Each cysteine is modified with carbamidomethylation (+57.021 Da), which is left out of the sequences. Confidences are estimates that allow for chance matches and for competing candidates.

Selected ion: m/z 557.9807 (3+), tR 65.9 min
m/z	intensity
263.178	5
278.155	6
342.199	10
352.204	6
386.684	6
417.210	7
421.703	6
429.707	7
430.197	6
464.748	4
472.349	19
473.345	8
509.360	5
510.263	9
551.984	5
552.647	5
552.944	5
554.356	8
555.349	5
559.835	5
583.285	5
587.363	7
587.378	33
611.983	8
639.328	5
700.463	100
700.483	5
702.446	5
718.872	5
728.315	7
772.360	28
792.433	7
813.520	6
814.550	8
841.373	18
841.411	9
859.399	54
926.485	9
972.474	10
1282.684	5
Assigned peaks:
- y4, 472.349
- y5 +D, 587.378
- y6 +L, 700.463
- b3 +LTH, 352.204
- b5 +SA, 510.263
- b7 +FD, 772.360
- b7^2, 386.684
- b8 +S, 859.399
- b8^2, 430.197
- b9 +I, 972.474
- b6-H2O, 639.328
- b8-H2O, 841.373
- parent-H2O^3, 551.984
Proposed sequence: LTHSAFDSILDIVLK (99%)
Modified residues: none | Formula: C77H126N18O23 | Calculated monoisotopic mass: 1670.9243 Da | Matched intensity: 64% | Order not fixed by the main ion series: L1-H3, S4-A5, F6-D7, I12-K15

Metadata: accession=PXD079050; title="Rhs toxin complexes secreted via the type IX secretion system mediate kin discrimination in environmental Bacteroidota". Sample source (organism): Chryseobacterium nematophagum. The study asks how Rhs toxin complexes (RtnA, RtnB, RtnC) of Chryseobacterium nematophagum are secreted and whether secretion depends on the type IX secretion system. Culture supernatant proteins (secretomes) from wild type and a T9SS mutant were compared by label-free proteomics, three replicates each. Experimental condition: material: culture supernatant (secreted proteins); time: overnight culture; extract: TCA precipitation. Enzyme: trypsin. Spectra were acquired on timsTOF HT.